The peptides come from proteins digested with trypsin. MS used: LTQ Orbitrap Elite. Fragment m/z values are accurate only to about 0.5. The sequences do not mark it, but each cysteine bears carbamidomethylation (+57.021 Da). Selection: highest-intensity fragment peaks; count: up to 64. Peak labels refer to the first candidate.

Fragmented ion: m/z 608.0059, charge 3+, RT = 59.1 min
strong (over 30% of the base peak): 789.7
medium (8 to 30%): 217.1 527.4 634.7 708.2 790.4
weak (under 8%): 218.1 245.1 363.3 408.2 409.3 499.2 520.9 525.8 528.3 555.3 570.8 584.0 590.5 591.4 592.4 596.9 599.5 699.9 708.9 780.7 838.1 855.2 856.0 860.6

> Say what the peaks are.
y8(2+) (499.2) | y9(2+) (527.4) | y10(2+) (584.0) | y11(2+) (634.7) | y12(2+) (708.2) | y13(2+) (789.7) | y14(2+) (855.2) | b2 (245.1) | b3 (408.2) | a2 (217.1)

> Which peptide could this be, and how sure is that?
LMYFTLGVDQLPLRR
Confidence: confident